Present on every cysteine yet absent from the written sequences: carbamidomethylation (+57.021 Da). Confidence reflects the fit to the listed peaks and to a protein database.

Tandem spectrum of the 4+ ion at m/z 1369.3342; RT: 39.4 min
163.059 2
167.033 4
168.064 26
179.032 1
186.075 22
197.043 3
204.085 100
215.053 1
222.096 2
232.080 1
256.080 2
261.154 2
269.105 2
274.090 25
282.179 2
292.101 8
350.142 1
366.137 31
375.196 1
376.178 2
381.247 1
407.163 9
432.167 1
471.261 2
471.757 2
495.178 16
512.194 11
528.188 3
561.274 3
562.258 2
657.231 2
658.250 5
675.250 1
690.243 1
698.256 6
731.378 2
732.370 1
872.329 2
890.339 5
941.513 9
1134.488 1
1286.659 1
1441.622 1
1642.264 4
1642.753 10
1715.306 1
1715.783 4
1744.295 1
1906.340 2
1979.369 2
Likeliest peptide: no peptide assigned

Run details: The digestion used trypsin. The data were collected using HCD fragmentation.